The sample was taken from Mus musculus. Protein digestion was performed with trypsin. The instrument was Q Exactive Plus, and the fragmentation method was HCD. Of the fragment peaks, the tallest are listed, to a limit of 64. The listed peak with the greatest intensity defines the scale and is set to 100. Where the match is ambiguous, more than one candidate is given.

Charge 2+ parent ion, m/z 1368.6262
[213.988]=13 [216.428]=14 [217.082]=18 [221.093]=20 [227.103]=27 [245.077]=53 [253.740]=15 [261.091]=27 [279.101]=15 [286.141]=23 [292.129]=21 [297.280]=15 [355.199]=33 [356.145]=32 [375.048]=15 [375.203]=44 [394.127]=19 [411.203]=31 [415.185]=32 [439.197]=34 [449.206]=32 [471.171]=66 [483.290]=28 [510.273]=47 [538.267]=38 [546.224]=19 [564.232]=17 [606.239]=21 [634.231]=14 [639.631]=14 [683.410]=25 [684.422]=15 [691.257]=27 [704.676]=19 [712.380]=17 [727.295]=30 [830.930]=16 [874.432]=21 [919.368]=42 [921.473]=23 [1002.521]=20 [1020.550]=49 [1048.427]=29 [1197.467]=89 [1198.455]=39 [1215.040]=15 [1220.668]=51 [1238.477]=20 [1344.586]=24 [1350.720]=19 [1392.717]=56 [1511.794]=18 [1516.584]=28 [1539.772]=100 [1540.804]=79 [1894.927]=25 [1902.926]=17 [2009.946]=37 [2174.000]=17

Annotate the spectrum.
279.101 y2+ +EM, 394.127 y3+ +D, 564.232 y5+ +GL, 727.295 y6+ +Y, 1197.467 y10+, 1516.584 y13+ +GDF, 221.093 b2+ +YG, 292.129 b3+ +A, 439.197 b4+ +F, 538.267 b5+ +V, 921.473 b9+, 1020.550 b10+ +V, 1220.668 b12+ +TV, 1392.717 b14+ +GD, 1539.772 b15+ +F, 1894.927 b18+ +PEE, 2009.946 b19+ +D, 261.091 y2-H2O+, 546.224 y5-H2O+, 874.432 b17-H2O++, 411.203 a4+, 510.273 a5+, 1511.794 a15+, 217.082 int(ED-CO), 227.103 int(PE), 245.077 int(ED), 286.141 int(GLD), 355.199 int(PSAV), 356.145 int(PEE), 375.203 int(GAFV), 415.185 int(GLDE), 449.206 int(DYGL), 471.171 int(PEED), 634.231 int(PEEDY), 691.257 int(PEEDYG)

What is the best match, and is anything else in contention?
YGAFVKPSAVTVGDFPEEDYGLDEM
Match confidence: 99%
Runners-up: none

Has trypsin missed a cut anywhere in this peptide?
No, none.